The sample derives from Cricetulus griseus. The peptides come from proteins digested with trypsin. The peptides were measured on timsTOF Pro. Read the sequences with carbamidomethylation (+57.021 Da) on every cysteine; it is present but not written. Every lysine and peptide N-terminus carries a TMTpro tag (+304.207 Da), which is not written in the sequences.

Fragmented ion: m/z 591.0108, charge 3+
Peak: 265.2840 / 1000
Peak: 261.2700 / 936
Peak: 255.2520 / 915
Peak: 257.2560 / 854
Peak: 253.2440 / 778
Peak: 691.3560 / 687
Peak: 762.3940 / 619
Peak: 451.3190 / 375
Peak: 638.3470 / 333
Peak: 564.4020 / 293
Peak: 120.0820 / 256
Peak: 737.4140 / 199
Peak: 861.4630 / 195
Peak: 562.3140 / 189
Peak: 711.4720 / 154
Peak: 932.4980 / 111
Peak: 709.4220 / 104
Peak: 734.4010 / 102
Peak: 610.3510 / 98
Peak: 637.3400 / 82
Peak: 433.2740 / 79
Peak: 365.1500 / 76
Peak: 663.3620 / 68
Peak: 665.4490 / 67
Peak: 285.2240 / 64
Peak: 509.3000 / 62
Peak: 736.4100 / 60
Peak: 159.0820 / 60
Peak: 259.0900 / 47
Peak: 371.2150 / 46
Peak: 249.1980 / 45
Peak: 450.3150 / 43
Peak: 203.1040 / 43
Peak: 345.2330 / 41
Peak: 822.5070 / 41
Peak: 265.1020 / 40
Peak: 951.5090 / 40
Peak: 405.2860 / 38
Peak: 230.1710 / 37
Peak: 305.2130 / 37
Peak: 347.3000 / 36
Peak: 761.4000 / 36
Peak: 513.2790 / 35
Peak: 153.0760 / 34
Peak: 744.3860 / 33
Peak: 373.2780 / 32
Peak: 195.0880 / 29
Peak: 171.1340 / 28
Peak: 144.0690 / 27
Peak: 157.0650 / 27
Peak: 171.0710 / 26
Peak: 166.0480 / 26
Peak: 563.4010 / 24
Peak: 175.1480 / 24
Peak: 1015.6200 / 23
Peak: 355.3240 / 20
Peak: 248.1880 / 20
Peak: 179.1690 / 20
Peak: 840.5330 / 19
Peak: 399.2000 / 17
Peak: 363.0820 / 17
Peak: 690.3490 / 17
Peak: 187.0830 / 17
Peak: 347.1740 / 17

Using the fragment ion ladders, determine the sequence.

Precursor neutral mass is 1770.011 Da (m/z 591.0108, charge state 3+).

The y-ion series, read from the C-terminus, with a start of 19.018 (water plus a proton):
y1 451.3190: +432.3012 = K(+304.21)
y2 564.4020: +113.0830 = L/I
y3 711.4720: +147.0700 = F
MH+ minus the last y ion: 1059.55 = a gap (residues unknown)

b ladder, read from the N-terminal end, beginning with a proton (1.007):
b1 433.2740: +432.2667 = Q with the terminal +304.21
b2 562.3140: +129.0400 = E
b3 691.3560: +129.0420 = E
b4 762.3940: +71.0380 = A
b5 861.4630: +99.0690 = V
b6 932.4980: +71.0350 = A

Between the cleavages of b 932.4980 and y 711.4720, by the precursor mass: 128.06 = Q

The spectrum is assigned to QEEAVAQFLK, calculated mass 1770.017 Da. Note that the steps do not separate L from I.

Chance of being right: 0.99
Fragment assignments:
120.0820  imm(F)
305.2130  whole tag
433.2740  b1
451.3190  y1
562.3140  b2
564.4020  y2
663.3620  a3
691.3560  b3
711.4720  y3
734.4010  a4
744.3860  b4-18
762.3940  b4
822.5070  y4-17
861.4630  b5
932.4980  b6